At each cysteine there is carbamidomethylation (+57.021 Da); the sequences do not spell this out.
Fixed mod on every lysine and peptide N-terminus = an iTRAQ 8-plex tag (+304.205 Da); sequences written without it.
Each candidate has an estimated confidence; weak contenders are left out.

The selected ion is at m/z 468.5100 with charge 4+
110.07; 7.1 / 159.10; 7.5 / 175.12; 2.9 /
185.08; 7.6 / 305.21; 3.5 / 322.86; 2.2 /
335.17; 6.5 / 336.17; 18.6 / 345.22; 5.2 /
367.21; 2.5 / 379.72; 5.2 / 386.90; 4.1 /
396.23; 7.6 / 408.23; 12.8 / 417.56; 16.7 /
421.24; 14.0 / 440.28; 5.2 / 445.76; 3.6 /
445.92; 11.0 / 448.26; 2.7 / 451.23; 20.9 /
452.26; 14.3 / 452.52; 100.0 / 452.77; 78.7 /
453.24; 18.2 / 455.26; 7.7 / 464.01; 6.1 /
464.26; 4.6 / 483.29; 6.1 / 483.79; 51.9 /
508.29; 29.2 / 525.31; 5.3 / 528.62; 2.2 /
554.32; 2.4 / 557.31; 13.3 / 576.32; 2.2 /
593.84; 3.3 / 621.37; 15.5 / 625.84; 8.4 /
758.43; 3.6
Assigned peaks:
y1 +R: 175.12
y3 +GL: 345.22
y4 +Y: 508.29
y5 +L: 621.37
y6 +H: 758.43
y6^2+: 379.72
y7^2+ +M[+15.9949]: 453.24
b3^2+ +NKD: 483.79
b4^2+ +M[+15.9949]: 557.31
b5^2+ +H: 625.84
b5^3+: 417.56
b6^3+ +L: 455.26
b8^3+ +YG: 528.62
y7-64^2+: 421.24
p-64^4+: 452.52
p-18^4+: 464.01
p-17^4+: 464.26
immonium H: 110.07
intact tag: 305.21
p-64^4+ iso1: 452.77
Call: NKDM[+15.9949]HLYGLR [90%]
Molecular formula: C68[13C]14H135N23[15N]2O22S | Theoretical neutral mass: 1870.0345 Da | Bonds covered: 7 of 9 | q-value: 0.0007 | Precursor neutral mass: 1870.011 Da | Order taken from the database: N1-D3

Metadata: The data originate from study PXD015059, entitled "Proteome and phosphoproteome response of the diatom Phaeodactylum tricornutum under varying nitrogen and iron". The sample derives from Phaeodactylum tricornutum. Recorded for this sample: material: cells. Digest: trypsin. Spectra were acquired on LTQ Orbitrap Velos.